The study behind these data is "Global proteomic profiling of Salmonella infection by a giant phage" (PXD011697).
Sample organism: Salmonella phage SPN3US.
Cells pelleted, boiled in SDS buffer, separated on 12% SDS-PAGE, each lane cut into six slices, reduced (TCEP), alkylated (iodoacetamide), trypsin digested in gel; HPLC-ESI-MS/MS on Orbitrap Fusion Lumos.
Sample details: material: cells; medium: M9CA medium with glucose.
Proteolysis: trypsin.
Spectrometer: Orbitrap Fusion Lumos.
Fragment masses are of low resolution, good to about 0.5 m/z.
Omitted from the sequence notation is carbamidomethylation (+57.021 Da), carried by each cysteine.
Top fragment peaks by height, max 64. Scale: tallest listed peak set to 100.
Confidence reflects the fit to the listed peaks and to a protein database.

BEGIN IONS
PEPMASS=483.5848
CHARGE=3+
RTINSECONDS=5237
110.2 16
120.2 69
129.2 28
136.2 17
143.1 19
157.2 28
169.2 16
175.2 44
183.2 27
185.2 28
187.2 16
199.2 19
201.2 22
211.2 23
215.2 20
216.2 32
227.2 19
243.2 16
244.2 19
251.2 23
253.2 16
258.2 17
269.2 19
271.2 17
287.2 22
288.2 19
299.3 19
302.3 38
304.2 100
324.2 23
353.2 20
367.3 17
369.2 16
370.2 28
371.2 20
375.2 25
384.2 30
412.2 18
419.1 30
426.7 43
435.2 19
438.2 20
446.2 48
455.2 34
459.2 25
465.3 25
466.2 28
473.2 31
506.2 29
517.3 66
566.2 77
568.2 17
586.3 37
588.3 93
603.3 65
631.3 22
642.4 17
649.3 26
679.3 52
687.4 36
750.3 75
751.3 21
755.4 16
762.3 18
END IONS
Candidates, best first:
- SQAADILALFDER	99%
Mods: none; Calculated monoisotopic mass: 1447.7307 Da; Backbone bonds with an ion: 8 of 12; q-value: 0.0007; Precursor neutral mass: 1447.733 Da
Assignments: 175.2 (y1), 304.2 (y2), 419.1 (y3), 566.2 (y4), 679.3 (y5), 750.3 (y6), 473.2 (b5), 586.3 (b6), 455.2 (b5-H2O), 568.2 (b6-H2O), 120.2 (immonium F), 751.3 (y6+i)